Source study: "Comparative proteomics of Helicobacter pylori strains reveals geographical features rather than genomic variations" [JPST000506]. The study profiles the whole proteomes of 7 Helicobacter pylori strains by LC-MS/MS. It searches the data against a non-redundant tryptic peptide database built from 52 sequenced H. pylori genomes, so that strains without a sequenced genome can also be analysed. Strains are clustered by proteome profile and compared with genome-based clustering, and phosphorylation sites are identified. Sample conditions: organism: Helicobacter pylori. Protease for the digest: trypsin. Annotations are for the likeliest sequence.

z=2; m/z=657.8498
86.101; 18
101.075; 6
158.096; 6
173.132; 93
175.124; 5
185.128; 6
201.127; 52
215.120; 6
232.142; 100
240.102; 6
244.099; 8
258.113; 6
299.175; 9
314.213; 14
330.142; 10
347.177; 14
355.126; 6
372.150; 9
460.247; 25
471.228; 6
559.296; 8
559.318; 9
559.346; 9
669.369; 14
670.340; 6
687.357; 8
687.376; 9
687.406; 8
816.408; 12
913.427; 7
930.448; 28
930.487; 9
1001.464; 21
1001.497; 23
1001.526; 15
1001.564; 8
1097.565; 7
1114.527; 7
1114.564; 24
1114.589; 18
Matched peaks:
232.142,y2+
201.127,b2+
930.448,y8+
460.247,y4+
1001.497,y9+
1114.589,y10+
314.213,b3+
669.369,y6-H2O+
816.408,y7+
330.142,y3-NH3+
372.150,int(NEQ)
559.318,y5+
687.376,y6+
913.427,y8-NH3+
1097.565,y10-NH3+
670.340,y6-NH3+
185.128,int(LA)
Best hit: TVLANEQVIDGR
Match confidence: very high, 99%
Modified residues: none; Calculated mass: 1313.6939 Da; Precursor mass error: -6.8 ppm; Explained intensity: 53%; Species: Helicobacter pylori; Residues the ladder does not order: T1-V2, I9-D10, G11-R12